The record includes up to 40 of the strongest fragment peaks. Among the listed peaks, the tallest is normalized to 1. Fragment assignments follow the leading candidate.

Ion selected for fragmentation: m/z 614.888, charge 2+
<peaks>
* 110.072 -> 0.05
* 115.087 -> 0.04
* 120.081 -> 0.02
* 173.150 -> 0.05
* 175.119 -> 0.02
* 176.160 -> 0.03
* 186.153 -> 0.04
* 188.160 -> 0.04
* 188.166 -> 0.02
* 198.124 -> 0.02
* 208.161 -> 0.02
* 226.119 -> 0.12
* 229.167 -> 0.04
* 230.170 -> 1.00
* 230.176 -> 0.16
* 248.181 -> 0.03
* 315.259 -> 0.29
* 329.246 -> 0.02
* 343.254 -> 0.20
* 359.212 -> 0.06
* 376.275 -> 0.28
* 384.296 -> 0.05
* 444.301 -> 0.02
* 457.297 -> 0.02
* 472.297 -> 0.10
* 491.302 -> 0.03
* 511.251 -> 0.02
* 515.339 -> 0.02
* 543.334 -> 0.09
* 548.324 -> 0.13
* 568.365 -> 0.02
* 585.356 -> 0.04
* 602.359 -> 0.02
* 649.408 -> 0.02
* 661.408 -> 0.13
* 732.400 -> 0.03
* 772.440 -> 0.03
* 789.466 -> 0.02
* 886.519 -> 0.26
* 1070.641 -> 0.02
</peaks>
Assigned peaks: 376.275 (y1 +K(+229.16)) | 491.302 (y2 +D) | 548.324 (y3 +G) | 661.408 (y4 +I) | 789.466 (y5 +Q) | 886.519 (y6 +P) | 343.254 (b1 +(+229.16)-I) | 568.365 (b3 +PQ) | 772.440 (y5-NH3) | 315.259 (a1) | 511.251 (internal-PQIGD) | 230.170 (intact tag)
Candidate peptides:
* (+229.16)-IPQIGDK(+229.16) (confidence 0.99)
Formula: C50[13C]8H99N11[15N]2O15 | Calculated monoisotopic mass: 1227.7593 Da | Bond coverage: 6 of 6 | Protein match: DNA-directed RNA polymerase II subunit RPB2 (POLR2B, P30876) | Measured neutral mass: 1227.761 Da

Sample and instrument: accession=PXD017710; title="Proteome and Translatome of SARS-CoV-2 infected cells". The sample originates from Homo sapiens. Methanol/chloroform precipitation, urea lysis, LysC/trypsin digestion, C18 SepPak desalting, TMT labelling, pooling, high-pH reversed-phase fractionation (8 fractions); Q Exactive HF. Sample conditions: run type: fraction series; material: cells; fraction: 5. Protease used: trypsin. How were the spectra acquired? On Q Exactive HF, using HCD.